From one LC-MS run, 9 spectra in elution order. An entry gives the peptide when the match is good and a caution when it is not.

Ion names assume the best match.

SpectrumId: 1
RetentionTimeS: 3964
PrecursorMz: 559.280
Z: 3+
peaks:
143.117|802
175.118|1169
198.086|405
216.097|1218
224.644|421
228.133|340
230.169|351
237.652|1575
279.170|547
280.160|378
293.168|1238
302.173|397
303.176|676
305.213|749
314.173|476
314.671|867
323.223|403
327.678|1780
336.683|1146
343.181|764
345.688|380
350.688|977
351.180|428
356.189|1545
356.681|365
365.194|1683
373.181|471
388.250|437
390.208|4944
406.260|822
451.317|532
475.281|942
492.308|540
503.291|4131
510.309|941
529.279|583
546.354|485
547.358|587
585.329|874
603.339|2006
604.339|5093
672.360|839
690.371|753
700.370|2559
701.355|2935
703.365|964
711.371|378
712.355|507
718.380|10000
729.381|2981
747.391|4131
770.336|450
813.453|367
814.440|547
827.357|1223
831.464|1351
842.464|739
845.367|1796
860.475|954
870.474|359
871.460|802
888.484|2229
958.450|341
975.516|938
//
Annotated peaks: 175.118 y1 +R; 303.176 y2 +Q; 390.208 y3 +S; 503.291 y4 +L; 604.339 y5 +T; 718.380 y6 +N; 831.464 y7 +L; 888.484 y8 +G; 975.516 y9 +S; 406.260 b1 +(+304.21)-T; 845.367 b5; 958.450 b6 +L; 373.181 y3-NH3; 700.370 y6-H2O; 701.355 y6-NH3; 350.688 y6-H2O²⁺; 351.180 y6-NH3²⁺; 813.453 y7-H2O; 814.440 y7-NH3; 870.474 y8-H2O; 871.460 y8-NH3; 475.281 b2-H3PO4; 603.339 b3-H3PO4; 690.371 b4-H3PO4; 770.336 b4-H2O; 747.391 b5-H3PO4; 827.357 b5-H2O; 860.475 b6-H3PO4; 198.086 internal QS-H2O; 216.097 internal QS; 228.133 internal LN; 305.213 whole tag
Call: (+304.21)-TS(+79.97)QSGLNTLSQR (good) / (+304.21)-T(+79.97)SQSGLNTLSQR (speculative)
Modifications: a TMTpro tag on the N-terminus and phosphorylation on S2 | Monoisotopic mass: 1674.8263 Da | Cleavages seen: 10 of 11

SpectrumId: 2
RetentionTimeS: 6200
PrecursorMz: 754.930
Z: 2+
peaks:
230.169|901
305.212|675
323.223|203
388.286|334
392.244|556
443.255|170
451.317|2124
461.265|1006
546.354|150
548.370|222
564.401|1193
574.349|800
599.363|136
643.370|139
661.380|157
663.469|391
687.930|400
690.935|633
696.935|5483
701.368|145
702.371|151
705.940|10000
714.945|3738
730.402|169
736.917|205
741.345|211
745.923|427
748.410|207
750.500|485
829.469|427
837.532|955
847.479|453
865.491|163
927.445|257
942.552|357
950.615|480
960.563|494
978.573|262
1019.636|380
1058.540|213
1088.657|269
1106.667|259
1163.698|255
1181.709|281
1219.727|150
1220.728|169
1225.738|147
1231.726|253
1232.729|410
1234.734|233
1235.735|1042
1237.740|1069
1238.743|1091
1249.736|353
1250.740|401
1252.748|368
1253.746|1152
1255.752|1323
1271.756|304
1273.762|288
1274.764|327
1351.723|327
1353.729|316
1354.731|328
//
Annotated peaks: 451.317 y1 +K(+304.21); 564.401 y2 +L; 663.469 y3 +V; 750.500 y4 +S; 837.532 y5 +S; 950.615 y6 +I; 392.244 b1 +(+304.21)-S; 1058.540 b7; 1019.636 y7-H3PO4; 461.265 b2-H3PO4; 574.349 b3-H3PO4; 661.380 b4-H3PO4; 741.345 b4-H2O; 748.410 b5-H3PO4; 847.479 b6-H3PO4; 927.445 b6-H2O; 960.563 b7-H3PO4; 705.940 prec-H3PO4²⁺; 745.923 prec-H2O²⁺; 305.212 whole tag
Call: (+304.21)-SS(+79.97)ISSVLK(+304.21) (firm)
Modifications: a TMTpro tag on the N-terminus, phosphorylation on S2 and a TMTpro tag on K8 | Monoisotopic mass: 1507.8508 Da | Cleavages seen: 7 of 7

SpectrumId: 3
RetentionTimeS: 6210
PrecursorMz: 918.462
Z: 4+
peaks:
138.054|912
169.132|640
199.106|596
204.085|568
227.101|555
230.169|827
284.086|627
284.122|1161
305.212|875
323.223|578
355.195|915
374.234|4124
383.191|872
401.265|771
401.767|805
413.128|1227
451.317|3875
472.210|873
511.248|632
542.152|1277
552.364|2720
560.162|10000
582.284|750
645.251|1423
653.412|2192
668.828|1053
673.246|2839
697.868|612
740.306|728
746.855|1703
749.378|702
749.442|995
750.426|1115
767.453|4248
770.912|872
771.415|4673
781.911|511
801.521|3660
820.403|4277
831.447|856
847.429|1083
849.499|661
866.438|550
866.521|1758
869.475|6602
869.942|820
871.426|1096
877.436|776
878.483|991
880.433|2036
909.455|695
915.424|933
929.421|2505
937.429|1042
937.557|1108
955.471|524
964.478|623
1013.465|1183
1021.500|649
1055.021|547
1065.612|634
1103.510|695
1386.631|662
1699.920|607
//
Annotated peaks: 451.317 y1 +K(+304.21); 552.364 y2 +T; 653.412 y3 +T; 767.453 y4 +N; 866.521 y5 +V; 937.557 y6 +A; 1065.612 y7 +Q; 668.828 b9²⁺; 929.421 b14²⁺; 1013.465 b16²⁺ +PA; 749.442 y4-H2O; 750.426 y4-NH3; 849.499 y5-NH3; 1699.920 y14-NH3; 746.855 b11-H3PO4²⁺; 880.433 b14-H3PO4²⁺; 964.478 b16-H3PO4²⁺; 1103.510 b18-H2O²⁺; 284.122 internal PEG; 355.195 internal SPAV; 383.191 internal PEGV; 511.248 internal PEGVQ; 582.284 internal PEGVQA; 305.212 whole tag
Call: (+304.21)-SPPVS(+79.97)VNRN(+0.98)S(+79.97)SPAVPAPTPEGVQAVNTTK(+304.21) (tentative) / (+304.21)-SPPVS(+79.97)VN(+0.98)RNS(+79.97)SPAVPAPTPEGVQAVNTTK(+304.21) (tentative)

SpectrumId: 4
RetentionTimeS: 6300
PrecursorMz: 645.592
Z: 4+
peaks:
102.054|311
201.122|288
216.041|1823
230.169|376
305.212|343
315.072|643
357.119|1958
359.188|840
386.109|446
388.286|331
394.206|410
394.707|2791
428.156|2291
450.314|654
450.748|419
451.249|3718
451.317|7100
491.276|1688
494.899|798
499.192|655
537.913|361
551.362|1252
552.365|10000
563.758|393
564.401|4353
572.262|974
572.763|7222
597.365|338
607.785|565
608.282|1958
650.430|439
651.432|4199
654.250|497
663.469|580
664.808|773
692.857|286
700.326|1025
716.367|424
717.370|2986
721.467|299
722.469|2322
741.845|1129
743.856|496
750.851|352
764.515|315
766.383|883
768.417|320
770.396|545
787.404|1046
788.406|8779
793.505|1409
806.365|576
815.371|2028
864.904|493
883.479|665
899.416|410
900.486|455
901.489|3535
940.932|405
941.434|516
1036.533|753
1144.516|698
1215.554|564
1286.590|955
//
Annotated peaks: 451.317 y1 +K(+304.21); 564.401 y2 +L; 663.469 y3 +V; 764.515 y4 +T; 607.785 b8²⁺; 664.808 b9²⁺ +N; 700.326 b10²⁺ +A; 750.851 b11²⁺ +T; 815.371 b12²⁺ +E; 864.904 b13²⁺ +V; 741.845 b11-H2O²⁺; 766.383 b12-H3PO4²⁺; 806.365 b12-H2O²⁺; 899.416 b14-H2O²⁺; 102.054 immonium E; 305.212 whole tag
Call: (+304.21)-SS(+79.97)LRGEAENATEVSTVLK(+304.21) (tentative) / (+304.21)-S(+79.97)SLRGEAENATEVSTVLK(+304.21) (speculative)

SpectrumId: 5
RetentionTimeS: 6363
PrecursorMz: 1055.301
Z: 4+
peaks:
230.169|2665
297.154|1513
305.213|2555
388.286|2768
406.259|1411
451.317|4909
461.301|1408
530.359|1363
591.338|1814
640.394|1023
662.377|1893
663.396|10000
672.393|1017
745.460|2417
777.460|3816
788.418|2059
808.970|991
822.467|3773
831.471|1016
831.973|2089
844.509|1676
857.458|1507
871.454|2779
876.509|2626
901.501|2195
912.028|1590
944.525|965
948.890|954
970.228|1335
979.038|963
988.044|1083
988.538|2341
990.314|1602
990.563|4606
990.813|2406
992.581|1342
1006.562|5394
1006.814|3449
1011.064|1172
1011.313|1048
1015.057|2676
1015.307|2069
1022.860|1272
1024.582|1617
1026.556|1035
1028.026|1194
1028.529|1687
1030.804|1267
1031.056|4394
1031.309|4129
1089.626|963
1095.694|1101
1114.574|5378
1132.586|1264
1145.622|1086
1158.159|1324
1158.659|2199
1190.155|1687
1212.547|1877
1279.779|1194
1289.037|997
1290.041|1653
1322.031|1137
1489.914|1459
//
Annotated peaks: 451.317 y1 +K(+304.21); 663.396 y3 +PD; 1095.694 y4 +K(+304.21); 672.393 y6²⁺ +M(+15.99)T; 777.460 y8²⁺ +PI; 876.509 y10²⁺ +PT; 912.028 y11²⁺ +A; 1024.582 y13²⁺ +PQ; 1190.155 y16²⁺ +PFS; 970.228 y18³⁺ +PK(+304.21); 406.259 b1 +(+304.21)-T; 591.338 b3 +GQ; 662.377 b4 +A; 1279.779 y6-CH4SO; 640.394 y6-CH4SO²⁺; 1489.914 y8-CH4SO; 745.460 y8-CH4SO²⁺; 844.509 y10-CH4SO²⁺; 992.581 y13-CH4SO²⁺; 1158.159 y16-CH4SO²⁺; 788.418 b6-H3PO4; 901.501 b7-H3PO4; 988.538 b8-H3PO4; 1212.547 b10-H3PO4; 871.454 b12-H3PO4²⁺; 1030.804 prec-H3PO4⁴⁺; 297.154 internal PQA; 305.213 whole tag; 1031.056 prec-H3PO4⁴⁺ M+1; 1031.309 prec-H3PO4⁴⁺ M+2; 1158.659 y16-CH4SO²⁺ M+1
Call: (+304.21)-TGQAGS(+79.97)LSGS(+79.97)PK(+304.21)PFSPQAPTPIM(+15.99)TK(+304.21)PDK(+304.21) (tentative) / (+304.21)-TGQAGS(+79.97)LSGSPK(+304.21)PFS(+79.97)PQAPTPIM(+15.99)TK(+304.21)PDK(+304.21) (speculative)

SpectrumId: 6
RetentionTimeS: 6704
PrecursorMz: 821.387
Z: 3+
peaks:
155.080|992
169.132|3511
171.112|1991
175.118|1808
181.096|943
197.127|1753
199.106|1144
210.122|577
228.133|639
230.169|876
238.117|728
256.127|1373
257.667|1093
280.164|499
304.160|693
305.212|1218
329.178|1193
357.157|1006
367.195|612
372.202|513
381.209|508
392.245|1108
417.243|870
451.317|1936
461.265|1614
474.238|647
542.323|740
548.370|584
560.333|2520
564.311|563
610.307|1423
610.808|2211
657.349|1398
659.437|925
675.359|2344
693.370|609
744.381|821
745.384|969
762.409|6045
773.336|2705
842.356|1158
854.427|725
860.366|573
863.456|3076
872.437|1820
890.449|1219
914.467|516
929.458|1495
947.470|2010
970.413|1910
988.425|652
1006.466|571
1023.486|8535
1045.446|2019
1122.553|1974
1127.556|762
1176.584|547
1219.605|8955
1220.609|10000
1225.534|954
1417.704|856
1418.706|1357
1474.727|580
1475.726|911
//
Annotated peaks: 175.118 y1 +R; 304.160 y2 +E; 417.243 y3 +L; 564.311 y4 +F; 762.409 y6 +PT; 863.456 y7 +T; 1023.486 y8 +C(+57.02); 1122.553 y9 +V; 1219.605 y10 +P; 610.307 y10²⁺; 1417.704 y12 +PT; 1474.727 y13 +G; 392.245 b1 +(+304.21)-S; 773.336 b4 +S(+79.97)VD; 860.366 b5 +S; 988.425 b6 +Q; 1045.446 b7 +G; 745.384 y6-NH3; 1006.466 y8-NH3; 461.265 b2-H3PO4; 560.333 b3-H3PO4; 675.359 b4-H3PO4; 842.356 b5-H2O; 890.449 b6-H3PO4; 970.413 b6-H2O; 947.470 b7-H3PO4; 1225.534 b9-H2O; 155.080 internal GP; 169.132 internal PV-CO; 171.112 internal PT-CO; 181.096 internal PT-H2O; 197.127 internal PV; 199.106 internal PT; 238.117 internal GPT-H2O; 256.127 internal GPT; 357.157 internal PVC(+57.02); 305.212 whole tag; 1220.609 y10 M+1; 1418.706 y12 M+1; 1475.726 y13 M+1
Call: (+304.21)-SS(+79.97)VDSQGPTPVC(+57.02)TPTFLER (firm)
Modifications: a TMTpro tag on the N-terminus, phosphorylation on S2 and carbamidomethylation on C12 | Monoisotopic mass: 2461.1521 Da | Cleavages seen: 14 of 18

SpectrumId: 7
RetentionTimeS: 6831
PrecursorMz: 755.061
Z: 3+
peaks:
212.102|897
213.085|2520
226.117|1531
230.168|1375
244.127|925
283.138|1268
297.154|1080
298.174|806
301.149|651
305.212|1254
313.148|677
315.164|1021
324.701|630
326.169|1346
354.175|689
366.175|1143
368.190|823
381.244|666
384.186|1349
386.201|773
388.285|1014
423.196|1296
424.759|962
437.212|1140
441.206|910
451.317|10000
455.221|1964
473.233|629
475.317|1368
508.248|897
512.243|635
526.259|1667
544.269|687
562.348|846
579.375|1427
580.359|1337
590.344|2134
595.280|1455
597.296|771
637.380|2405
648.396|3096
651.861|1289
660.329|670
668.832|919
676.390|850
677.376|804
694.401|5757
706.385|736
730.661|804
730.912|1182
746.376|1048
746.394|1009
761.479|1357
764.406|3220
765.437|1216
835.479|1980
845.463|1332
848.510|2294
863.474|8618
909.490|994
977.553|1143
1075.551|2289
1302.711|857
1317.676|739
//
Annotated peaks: 451.317 y1 +K(+304.21); 579.375 y2 +Q; 746.376 y3 +S(+79.97); 475.317 b2 +(+304.21)-GI; 590.344 b3 +D; 677.376 b4 +S; 764.406 b5 +S; 863.474 b6 +V; 1075.551 b8 +PD; 1317.676 b10 +IE; 648.396 y3-H3PO4; 324.701 y3-H3PO4²⁺; 761.479 y4-H3PO4; 381.244 y4-H3PO4²⁺; 848.510 y5-H3PO4; 424.759 y5-H3PO4²⁺; 977.553 y6-H3PO4; 1302.711 y9-H3PO4; 651.861 y9-H3PO4²⁺; 746.394 b5-H2O; 845.463 b6-H2O; 562.348 a3; 835.479 a6; 213.085 internal PD; 326.169 internal PDI; 305.212 whole tag
Call: (+304.21)-GIDSSVPDIESLS(+79.97)QK(+304.21) (firm)
Modifications: a TMTpro tag on the N-terminus, phosphorylation on S13 and a TMTpro tag on K15 | Monoisotopic mass: 2262.1642 Da | Cleavages seen: 10 of 14

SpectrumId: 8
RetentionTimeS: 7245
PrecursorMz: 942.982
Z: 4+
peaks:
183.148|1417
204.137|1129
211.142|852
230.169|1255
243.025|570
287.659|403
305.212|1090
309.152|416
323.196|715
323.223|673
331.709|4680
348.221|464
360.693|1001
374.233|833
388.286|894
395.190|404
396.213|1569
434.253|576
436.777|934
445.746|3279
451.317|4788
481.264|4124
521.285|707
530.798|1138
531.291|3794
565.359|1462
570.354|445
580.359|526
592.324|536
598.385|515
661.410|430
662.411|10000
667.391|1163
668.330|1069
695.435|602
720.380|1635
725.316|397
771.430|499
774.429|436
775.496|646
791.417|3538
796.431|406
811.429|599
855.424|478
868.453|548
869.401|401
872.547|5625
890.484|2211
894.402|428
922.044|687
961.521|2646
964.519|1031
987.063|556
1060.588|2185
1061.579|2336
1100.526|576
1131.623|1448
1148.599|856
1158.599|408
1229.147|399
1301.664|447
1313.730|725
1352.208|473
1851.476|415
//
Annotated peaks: 451.317 y1 +K(+304.21); 565.359 y2 +N; 662.411 y3 +P; 331.709 y3²⁺; 775.496 y4 +L; 872.547 y5 +P; 436.777 y5²⁺; 434.253 b1 +(+304.21)-E; 521.285 b2 +S; 592.324 b3 +A; 720.380 b4 +Q; 791.417 b5 +A; 890.484 b6 +V; 961.521 b7 +A; 1060.588 b8 +V; 1131.623 b9 +A; 323.196 y3-NH3²⁺; 1313.730 b11-H3PO4; 922.044 b13-H3PO4²⁺; 183.148 internal PL-CO; 211.142 internal PL; 305.212 whole tag
Call: (+304.21)-ESAQAVAVALS(+79.97)PK(+304.21)ES(+79.97)SEDTEVPLPNK(+304.21) (tentative) / (+304.21)-ESAQAVAVALS(+79.97)PK(+304.21)ESS(+79.97)EDTEVPLPNK(+304.21) (speculative) / (+304.21)-ESAQAVAVALS(+79.97)PK(+304.21)ESSEDT(+79.97)EVPLPNK(+304.21) (speculative)

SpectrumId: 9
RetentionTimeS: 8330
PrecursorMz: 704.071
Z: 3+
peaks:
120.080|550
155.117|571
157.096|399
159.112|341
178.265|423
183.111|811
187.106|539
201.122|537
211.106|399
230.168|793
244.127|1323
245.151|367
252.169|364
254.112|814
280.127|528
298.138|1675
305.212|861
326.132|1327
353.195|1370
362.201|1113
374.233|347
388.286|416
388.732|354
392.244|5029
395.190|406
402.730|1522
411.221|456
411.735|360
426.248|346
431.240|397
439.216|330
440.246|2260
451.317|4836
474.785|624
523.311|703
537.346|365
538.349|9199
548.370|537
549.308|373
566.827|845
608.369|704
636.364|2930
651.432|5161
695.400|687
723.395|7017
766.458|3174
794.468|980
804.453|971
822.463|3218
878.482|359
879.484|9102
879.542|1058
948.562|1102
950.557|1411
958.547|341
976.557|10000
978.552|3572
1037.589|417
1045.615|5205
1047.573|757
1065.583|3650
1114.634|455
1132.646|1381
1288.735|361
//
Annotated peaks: no assignments
Call: none found

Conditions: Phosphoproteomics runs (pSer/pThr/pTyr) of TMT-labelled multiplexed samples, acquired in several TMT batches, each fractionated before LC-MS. The sample: fraction: 6. The protein sample was treated with trypsin for digestion. The data were collected using HCD fragmentation.